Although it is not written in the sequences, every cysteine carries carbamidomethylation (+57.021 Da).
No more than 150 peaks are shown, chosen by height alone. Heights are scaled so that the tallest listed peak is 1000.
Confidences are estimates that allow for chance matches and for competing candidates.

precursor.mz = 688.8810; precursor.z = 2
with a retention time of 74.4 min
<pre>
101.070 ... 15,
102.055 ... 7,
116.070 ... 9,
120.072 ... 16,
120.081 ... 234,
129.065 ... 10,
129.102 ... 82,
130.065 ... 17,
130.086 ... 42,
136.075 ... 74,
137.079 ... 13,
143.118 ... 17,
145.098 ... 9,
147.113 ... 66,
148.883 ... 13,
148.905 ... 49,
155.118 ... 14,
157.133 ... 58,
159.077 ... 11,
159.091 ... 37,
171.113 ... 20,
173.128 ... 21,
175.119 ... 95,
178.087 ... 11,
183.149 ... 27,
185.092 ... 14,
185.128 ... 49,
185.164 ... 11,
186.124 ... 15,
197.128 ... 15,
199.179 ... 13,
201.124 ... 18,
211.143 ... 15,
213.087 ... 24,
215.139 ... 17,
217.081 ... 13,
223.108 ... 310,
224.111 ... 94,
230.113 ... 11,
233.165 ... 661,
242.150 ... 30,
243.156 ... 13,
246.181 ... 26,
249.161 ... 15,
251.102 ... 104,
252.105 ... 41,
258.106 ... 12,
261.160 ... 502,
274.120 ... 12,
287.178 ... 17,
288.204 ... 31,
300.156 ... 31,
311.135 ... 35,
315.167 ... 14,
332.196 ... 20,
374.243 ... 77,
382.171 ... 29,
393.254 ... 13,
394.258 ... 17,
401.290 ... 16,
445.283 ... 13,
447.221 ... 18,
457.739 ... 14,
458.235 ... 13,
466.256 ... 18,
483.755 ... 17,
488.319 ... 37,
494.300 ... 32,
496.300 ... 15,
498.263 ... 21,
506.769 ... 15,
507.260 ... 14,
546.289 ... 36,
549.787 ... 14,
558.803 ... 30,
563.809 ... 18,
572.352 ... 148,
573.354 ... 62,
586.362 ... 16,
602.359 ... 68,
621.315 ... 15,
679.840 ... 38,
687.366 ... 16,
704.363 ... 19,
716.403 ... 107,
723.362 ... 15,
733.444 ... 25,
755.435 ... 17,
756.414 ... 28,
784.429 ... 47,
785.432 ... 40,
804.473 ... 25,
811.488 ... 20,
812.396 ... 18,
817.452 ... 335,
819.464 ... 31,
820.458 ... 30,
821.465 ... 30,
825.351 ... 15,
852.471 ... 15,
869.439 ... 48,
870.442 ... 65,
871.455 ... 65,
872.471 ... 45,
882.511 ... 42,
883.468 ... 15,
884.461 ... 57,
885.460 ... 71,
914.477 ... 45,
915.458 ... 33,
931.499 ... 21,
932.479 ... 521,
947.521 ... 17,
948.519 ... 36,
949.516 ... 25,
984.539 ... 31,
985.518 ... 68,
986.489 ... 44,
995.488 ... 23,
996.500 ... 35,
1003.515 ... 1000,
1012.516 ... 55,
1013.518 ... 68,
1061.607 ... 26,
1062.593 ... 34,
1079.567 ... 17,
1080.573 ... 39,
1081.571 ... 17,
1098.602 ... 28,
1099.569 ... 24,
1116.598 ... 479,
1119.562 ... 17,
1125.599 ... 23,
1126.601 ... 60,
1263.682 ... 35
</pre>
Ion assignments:
* 175.119 = y1 +R
* 288.204 = y2 +I
* 401.290 = y3 +L
* 488.319 = y4 +S
* 602.359 = y5 +N
* 716.403 = y6 +N
* 817.452 = y7 +T
* 932.479 = y8 +D
* 1003.515 = y9 +A
* 1116.598 = y10 +I
* 558.803 = y10++
* 261.160 = b2 +LF
* 374.243 = b3 +I
* 445.283 = b4 +A
* 914.477 = y8-H2O
* 915.458 = y8-NH3
* 457.739 = y8-H2O++
* 458.235 = y8-NH3++
* 986.489 = y9-NH3
* 1099.569 = y10-NH3
* 233.165 = a2
* 157.133 = internal-IA-CO
* 173.128 = internal-SL-CO
* 185.128 = internal-IA
* 201.124 = internal-SL
* 217.081 = internal-DT
* 300.156 = internal-IAD
* 315.167 = internal-NSL
* 332.196 = internal-FIA
* 447.221 = internal-FIAD
* 120.081 = immonium F
Hits:
1. LFIADTNNSLIR, almost certain, 99%
PTMs: none | Chemical formula: C61H101N17O19 | Theoretical neutral mass: 1375.7460 Da | Precursor error: +1.1 ppm | Intensity explained: 58% | From protein: Protein SUPPRESSOR OF QUENCHING 1 (KIW84_030628, A0A9D4XT53) | Observed mass: 1375.747 Da | Residues the ladder does not order: L1-F2

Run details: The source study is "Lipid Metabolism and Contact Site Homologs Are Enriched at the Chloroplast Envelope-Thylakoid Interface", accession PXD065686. The sample material stems from Lathyrus oleraceus. Experimental condition: material: chloroplast membrane fraction; extract: sucrose gradient membrane fraction, in-gel tryptic digest. Protease: trypsin. Data acquired on Orbitrap Eclipse.